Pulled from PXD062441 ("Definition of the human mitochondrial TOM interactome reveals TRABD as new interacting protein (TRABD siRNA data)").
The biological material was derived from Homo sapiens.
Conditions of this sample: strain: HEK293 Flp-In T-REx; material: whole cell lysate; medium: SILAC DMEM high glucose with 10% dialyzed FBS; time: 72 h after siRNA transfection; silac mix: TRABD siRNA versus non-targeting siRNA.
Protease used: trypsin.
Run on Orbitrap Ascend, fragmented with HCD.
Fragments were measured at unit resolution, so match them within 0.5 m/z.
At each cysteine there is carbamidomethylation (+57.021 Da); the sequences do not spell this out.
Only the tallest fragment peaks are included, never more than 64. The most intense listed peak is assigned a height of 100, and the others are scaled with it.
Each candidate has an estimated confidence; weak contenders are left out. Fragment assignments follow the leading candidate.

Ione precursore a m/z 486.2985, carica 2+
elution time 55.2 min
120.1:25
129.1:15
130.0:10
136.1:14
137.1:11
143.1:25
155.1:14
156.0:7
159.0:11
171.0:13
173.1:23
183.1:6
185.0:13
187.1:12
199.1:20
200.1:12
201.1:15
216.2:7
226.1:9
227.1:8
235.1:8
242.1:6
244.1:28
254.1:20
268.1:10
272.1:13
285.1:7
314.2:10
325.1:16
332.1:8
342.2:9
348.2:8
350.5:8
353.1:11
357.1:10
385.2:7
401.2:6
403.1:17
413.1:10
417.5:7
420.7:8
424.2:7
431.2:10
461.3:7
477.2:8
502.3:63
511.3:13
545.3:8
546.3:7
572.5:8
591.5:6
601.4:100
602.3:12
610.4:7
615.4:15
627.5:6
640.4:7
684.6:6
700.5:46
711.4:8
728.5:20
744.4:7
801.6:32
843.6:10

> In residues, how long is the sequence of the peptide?
Number of residues: 9.

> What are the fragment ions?
  185.0 y1 +R(+10.01)
  332.1 y2 +F
  403.1 y3 +A
  502.3 y4 +V
  601.4 y5 +V
  700.5 y6 +V
  801.6 y7 +T
  401.2 y7^2
  171.0 b2 +GL
  272.1 b3 +T
  640.4 b7
  314.2 y2-H2O
  385.2 y3-H2O
  254.1 b3-H2O
  353.1 b4-H2O
  143.1 a2
  244.1 a3
  477.2 p-H2O^2
  120.1 imm. F
  602.3 y5 isotope

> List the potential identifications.
GLTVVVAFR(+10.01) (confidence 0.99)

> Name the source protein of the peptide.
Farnesyl pyrophosphate synthase (FDPS, P14324), residues 127 to 135.

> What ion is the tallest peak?
m/z 601.4 is due to y5, that is, the last 5 residues (VVAFR), charge 1+.

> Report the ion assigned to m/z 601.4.
m/z 601.4 = y5; the last 5 residues (VVAFR), charge 1+.